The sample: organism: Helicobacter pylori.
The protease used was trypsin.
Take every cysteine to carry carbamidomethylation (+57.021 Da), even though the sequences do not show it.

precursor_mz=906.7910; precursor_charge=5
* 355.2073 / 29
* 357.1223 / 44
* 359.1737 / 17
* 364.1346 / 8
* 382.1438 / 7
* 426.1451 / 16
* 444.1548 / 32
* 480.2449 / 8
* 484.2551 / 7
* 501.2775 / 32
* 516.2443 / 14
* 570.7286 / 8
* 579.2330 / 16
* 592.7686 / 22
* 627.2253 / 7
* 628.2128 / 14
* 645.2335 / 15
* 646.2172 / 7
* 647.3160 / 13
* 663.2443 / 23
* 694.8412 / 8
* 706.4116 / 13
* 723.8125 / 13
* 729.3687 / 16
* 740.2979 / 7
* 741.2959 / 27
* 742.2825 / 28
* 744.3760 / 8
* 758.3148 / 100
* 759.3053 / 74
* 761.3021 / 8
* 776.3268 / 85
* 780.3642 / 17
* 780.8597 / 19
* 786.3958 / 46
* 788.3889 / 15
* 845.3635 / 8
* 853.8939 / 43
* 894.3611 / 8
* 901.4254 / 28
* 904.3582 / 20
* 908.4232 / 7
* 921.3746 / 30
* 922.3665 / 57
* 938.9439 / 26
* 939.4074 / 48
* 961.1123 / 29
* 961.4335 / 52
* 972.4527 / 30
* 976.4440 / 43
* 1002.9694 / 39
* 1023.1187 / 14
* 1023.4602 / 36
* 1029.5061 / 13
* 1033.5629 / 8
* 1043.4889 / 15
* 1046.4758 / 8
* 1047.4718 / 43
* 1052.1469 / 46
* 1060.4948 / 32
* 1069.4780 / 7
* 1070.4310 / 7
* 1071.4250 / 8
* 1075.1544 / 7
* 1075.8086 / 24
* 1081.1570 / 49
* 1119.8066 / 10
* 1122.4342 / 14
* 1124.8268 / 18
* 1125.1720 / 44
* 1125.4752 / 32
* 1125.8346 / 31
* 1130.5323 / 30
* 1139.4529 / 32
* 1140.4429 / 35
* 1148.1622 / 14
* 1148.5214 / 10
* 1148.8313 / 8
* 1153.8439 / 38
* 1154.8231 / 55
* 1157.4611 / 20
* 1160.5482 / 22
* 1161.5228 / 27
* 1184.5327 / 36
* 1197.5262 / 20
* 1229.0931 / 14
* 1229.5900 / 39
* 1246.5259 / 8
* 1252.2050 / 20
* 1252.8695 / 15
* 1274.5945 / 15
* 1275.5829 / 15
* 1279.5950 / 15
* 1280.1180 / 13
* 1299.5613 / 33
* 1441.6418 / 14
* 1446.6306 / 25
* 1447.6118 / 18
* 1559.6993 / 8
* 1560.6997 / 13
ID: not identified
Observed mass: 4528.919 Da
A peptide near this m/z would explain some peaks: EMNSSNLYMSMSSWCYTHSLDGAGLFLFDHAAEEYEHAK (5+), giving 355.2073: y3, 484.2551: y4, 647.3160: y5, 663.2443: b6, 776.3268: b7, 1047.4718: y9, 1070.4310: b9, 1157.4611: b10, 1184.5327: y10, 1299.5613: y11, 1446.6306: y12